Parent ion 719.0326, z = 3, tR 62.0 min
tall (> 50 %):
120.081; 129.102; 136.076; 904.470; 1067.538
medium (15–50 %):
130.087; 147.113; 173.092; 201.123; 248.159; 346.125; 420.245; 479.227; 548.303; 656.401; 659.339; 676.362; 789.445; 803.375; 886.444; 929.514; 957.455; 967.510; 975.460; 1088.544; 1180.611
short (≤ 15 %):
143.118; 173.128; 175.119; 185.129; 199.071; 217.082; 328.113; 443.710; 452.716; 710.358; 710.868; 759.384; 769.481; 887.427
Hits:
1. SEKESLETALYDLQQTATK: confident, 99%
Monoisotopic mass: 2154.0692 Da
Backbone bonds with an ion: 13 of 18
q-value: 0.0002
Annotated peaks: y1 at 147.113, y2 at 248.159, y4 at 420.245, y5 at 548.303, y6 at 676.362, y7 at 789.445, y8 at 904.470, y9 at 1067.538, y10 at 1180.611, b2 at 217.082, b3^2 at 173.092, b7 at 803.375, b8^2 at 452.716, b9 at 975.460, b10 at 1088.544, y1-H2O at 129.102, y1-NH3 at 130.087, y6-NH3 at 659.339, b2-H2O at 199.071, b8-H2O^2 at 443.710, b9-H2O at 957.455, b9-H2O^2 at 479.227, int SL-CO at 173.128, int AL at 185.129, int SL at 201.123, imm Y at 136.076

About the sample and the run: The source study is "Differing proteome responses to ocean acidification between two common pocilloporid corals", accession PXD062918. The biological source of the sample is Stylophora pistillata. The study asks how two pocilloporid corals, Stylophora pistillata and Pocillopora damicornis, adjust their proteomes to ocean acidification. Colonies were kept for about two months in seawater at control (~480 ppm), moderate (~940 ppm) or high (~2800 ppm) pCO2, and whole-body tissue was analysed by label-free quantitative proteomics with three or more replicates per species and treatment. Sample conditions: material: whole body tissue; treatment: seawater pCO2 ~940 ppm; time: 62 days; medium: seawater at 28 C; method: Q Exactive HF, label-free. Digest: trypsin. Fragmentation method: HCD.